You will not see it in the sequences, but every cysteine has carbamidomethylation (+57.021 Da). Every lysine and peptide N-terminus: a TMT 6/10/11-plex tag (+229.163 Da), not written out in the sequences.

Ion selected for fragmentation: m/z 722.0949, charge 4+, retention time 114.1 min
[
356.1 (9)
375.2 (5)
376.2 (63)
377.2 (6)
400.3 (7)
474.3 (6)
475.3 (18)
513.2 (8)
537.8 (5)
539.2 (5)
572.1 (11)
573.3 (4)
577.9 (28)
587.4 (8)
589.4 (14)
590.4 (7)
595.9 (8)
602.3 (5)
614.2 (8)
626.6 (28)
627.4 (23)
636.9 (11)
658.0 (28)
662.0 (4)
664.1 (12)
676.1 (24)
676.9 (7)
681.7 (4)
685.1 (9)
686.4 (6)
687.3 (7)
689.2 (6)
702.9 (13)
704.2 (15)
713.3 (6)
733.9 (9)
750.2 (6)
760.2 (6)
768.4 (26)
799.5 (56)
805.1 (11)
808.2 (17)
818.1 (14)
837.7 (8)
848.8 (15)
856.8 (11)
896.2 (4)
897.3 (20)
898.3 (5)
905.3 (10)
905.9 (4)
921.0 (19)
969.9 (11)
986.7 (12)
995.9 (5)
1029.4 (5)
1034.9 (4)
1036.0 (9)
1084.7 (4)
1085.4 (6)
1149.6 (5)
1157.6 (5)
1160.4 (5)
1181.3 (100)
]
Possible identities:
#1 QQDS[+79.9663]QPEEVMDVLEMVENVK - 99%
PTMs: phosphorylation on S4 | Matched intensity: 25% | Bonds covered: 9 of 19 | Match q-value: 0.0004 | Protein's organism: Homo sapiens | Measured neutral mass: 2884.350 Da | Order taken from the database: Q1-E8, V9-M10, D11-V12, V16-E17
Fragment annotation: y1 (376.2); y1 M+1 (377.2); y2 (475.3); y3 (589.4); y8²⁺ (595.9); y10²⁺ (702.9); y11²⁺ or b4 (768.4); y12²⁺ (818.1); b12²⁺ (848.8); b13²⁺ (905.3); b14²⁺ (969.9); b15²⁺ (1034.9); b16-H3PO4²⁺ (1036.0)

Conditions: The sample comes from Homo sapiens. Sample details: strain: HEK293T; material: cells; extract: phosphopeptide enrichment (Fe-NTA); fraction: 3. Protease for the digest: trypsin. The instrument was Orbitrap Fusion Lumos, and the fragmentation method was CID. Fragment masses are of low resolution, good to about 0.5 m/z.